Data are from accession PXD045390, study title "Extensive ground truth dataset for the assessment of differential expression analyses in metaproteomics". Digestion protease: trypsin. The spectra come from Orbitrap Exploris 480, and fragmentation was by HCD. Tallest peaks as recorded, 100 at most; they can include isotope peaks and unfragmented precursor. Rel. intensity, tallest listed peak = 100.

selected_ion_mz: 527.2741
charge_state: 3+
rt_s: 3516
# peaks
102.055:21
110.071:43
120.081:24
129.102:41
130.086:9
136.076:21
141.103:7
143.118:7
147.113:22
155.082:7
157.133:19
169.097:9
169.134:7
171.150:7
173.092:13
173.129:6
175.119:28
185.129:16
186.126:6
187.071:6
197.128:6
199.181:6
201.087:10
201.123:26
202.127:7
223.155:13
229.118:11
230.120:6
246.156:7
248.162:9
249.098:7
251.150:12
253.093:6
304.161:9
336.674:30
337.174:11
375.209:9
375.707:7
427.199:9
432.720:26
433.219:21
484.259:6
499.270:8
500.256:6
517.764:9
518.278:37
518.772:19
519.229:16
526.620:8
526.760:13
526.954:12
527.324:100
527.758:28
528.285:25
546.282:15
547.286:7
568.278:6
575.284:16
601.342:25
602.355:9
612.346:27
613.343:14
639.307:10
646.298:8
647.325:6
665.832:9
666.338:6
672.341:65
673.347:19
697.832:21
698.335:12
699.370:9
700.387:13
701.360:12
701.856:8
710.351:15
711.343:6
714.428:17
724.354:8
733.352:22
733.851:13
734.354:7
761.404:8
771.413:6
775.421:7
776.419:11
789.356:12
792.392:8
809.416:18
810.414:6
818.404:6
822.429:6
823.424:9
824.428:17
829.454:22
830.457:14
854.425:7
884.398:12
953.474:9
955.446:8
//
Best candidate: APEQNVAVVPGANSAR [90%]
Mass error: -6.9 ppm
Intensity explained: 22%
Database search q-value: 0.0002
Order not shown by the fragments: A1-P2, E3-V6, A12-S14
Labelled peaks: 672.341 y(7) | 518.278 y(5) | 336.674 y(7)^2 | 175.119 y(1) | 102.055 Imm-E | 673.347 y(7) 13C | 809.416 b(8) | 575.284 y(6) | 710.351 b(7) | 337.174 y(7)^2 13C | 639.307 b(6) | 169.097 b(2) | 792.392 b(8)-17 | 141.103 a(2) | 246.156 y(2) | 810.414 b(8) 13C | 771.413 y(8) | 500.256 y(5)-18
Likely interfering peptide: DRQVLHDINVNVR (3+), giving 601.342 y(5) | 612.346 b(5) | 714.428 y(6) | 829.454 y(7)